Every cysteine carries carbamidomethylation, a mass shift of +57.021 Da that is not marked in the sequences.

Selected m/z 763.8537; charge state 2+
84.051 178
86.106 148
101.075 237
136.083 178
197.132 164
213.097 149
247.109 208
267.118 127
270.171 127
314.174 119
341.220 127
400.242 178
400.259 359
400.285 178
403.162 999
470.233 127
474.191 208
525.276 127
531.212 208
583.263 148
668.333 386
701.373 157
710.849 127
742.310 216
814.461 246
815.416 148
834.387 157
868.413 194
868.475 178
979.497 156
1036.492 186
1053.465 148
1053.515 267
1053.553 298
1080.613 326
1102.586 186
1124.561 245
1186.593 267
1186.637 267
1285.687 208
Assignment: (-17.03)-QYQAGQTVTCFLK
Probability correct: 0.90
Modifications: cyclisation to pyroglutamate on the N-terminus | Mass error: -20.1 ppm | Cleavages seen: 4 of 12 | From protein: Protein RRP5 homolog (PDCD11, Q14690) | Taxon: Homo sapiens | Precursor neutral mass: 1525.693 Da | Stretches of unproven order: Q1-Q3, Q6-V8, T9-K13
Matched peaks: b4 at 474.191, b5 at 531.212, y5 at 668.333, b7-H2O at 742.310, y9-NH3 at 1036.492, y9 at 1053.515, y10 at 1124.561

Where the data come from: Organism(s): Homo sapiens. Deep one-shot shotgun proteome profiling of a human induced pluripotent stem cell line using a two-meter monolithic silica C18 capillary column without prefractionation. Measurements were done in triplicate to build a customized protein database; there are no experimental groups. Tryptic digest of 4 µg cell lysate injected directly onto a 2 m, 100 µm i.d. monolithic silica C18 capillary column; 8 h gradient at 500 nL/min; TripleTOF 5600; triplicate measurements. The sample: strain: induced pluripotent stem cell line 606A1, passage 46; material: cell lysate. The proteins had been digested by trypsin. Which instrument? TripleTOF 5600.